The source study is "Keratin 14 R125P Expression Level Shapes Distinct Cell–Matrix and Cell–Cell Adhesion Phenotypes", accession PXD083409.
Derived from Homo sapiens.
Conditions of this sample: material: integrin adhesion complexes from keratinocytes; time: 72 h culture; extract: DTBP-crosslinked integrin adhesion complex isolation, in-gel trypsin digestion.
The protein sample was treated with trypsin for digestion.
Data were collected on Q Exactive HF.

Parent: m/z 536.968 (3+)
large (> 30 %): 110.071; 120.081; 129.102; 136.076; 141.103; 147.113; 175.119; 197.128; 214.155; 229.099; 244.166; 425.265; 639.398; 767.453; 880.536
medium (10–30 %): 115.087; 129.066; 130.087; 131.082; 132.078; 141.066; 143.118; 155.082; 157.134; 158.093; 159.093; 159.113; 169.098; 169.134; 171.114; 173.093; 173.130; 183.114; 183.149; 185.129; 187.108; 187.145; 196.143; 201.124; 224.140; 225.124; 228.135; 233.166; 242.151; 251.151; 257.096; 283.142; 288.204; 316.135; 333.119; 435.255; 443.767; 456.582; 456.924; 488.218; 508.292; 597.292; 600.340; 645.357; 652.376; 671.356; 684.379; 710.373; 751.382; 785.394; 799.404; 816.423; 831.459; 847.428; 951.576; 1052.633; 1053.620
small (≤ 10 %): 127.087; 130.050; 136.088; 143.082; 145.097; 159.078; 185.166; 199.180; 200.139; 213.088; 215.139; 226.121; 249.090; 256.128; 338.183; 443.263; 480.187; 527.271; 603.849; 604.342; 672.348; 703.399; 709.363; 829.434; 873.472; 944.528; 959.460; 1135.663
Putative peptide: QLPAM[Oxidation]TALQTLHLR (99%)
PTMs: oxidation on M5
Calculated mass: 1607.8817 Da
Intensity explained: 30%
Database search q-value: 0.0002
From protein: Protein flightless-1 homolog (FLII, Q13045)
Position in protein: 193-206
Order not shown by the fragments: Q1-L2, P3-A4, T10-L11
Fragment annotation: 175.119 -> y1; 288.204 -> y2; 425.265 -> y3; 639.398 -> y5; 767.453 -> y6; 880.536 -> y7; 951.576 -> y8; 1052.633 -> y9; 600.340 -> y10^2; 684.379 -> y12^2; 242.151 -> b2; 158.093 -> y1-NH3; 1135.663 -> y10-CH4SO; 652.376 -> y12-CH4SO^2; 224.140 -> b2-H2O; 225.124 -> b2-NH3; 214.155 -> a2; 316.135 -> internal PAM[Oxidation]; 488.218 -> internal PAM[Oxidation]TA; 110.071 -> immonium H